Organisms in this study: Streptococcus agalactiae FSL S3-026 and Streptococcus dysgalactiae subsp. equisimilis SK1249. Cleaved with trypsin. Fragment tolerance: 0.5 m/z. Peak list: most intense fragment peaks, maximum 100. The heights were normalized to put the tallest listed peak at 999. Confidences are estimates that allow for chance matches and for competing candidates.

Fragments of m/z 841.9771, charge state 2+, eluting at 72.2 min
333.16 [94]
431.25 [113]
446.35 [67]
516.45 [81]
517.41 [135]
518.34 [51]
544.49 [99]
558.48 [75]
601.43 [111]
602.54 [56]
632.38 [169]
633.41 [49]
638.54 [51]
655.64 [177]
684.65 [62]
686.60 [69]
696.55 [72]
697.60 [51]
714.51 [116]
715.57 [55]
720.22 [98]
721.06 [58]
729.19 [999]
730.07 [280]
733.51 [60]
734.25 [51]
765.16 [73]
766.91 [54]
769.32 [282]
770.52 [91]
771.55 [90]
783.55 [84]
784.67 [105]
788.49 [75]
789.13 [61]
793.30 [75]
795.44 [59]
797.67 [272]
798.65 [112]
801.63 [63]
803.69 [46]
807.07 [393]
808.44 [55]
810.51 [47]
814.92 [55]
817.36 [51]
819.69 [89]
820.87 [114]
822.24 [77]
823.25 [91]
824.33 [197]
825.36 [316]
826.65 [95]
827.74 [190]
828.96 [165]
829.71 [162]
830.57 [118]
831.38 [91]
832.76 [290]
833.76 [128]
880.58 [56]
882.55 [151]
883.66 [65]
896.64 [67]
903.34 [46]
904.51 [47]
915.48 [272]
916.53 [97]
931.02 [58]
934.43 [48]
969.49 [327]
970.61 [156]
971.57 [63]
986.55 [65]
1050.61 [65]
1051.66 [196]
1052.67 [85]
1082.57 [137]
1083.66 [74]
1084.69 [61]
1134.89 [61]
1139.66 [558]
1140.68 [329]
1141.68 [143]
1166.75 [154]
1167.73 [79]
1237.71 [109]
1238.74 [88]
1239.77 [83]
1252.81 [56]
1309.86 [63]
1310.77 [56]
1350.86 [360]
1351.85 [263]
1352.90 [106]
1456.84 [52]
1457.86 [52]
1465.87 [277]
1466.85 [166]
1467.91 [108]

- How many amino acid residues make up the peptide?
  16 residues.

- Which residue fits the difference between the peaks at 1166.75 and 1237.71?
  The spacing comes out at 70.96. That corresponds to alanine (A), residue mass 71.04.

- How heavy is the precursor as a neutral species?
  1681.940 Da, where the mass equals 2 times (m/z − 1.00728).

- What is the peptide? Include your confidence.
  LIFGIGLSLHDAIDKA
Conf.: very high, 99%

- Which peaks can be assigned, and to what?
  y14++ = 729.19 | y11 = 1139.66 | b13 = 1350.86 | y11 isotope = 1140.68 | y9 = 969.49 | y7 = 769.32 | b14 = 1465.87 | b15++ = 797.67 | b13 isotope = 1351.85 | b10 = 1051.66 | y13++ = 655.64 | y6 = 632.38 | b14 isotope = 1466.85 | y9 isotope = 970.61 | b11 = 1166.75 | y8 = 882.55 | y10 = 1082.57 | y5 = 517.41 | b7 = 714.51 | b4 = 431.25 | b6 = 601.43 | b12 = 1237.71 | b5 = 544.49 | y3 = 333.16 | y7 isotope = 770.52 | b12 isotope = 1238.74 | b10 isotope = 1052.67 | b8-H2O = 783.55 | a5 = 516.45 | b11 isotope = 1167.73 | y10 isotope = 1083.66 | b7-H2O = 696.55 | a7 = 686.60 | b9-H2O = 896.64 | y4 = 446.35 | y8 isotope = 883.66 | y13 = 1309.86 | b8 = 801.63 | y12 = 1252.81 | y13 isotope = 1310.77 | b6 isotope = 602.54 | b7 isotope = 715.57 | y14 isotope = 1457.86 | y14 = 1456.84 | y5 isotope = 518.34 | y6 isotope = 633.41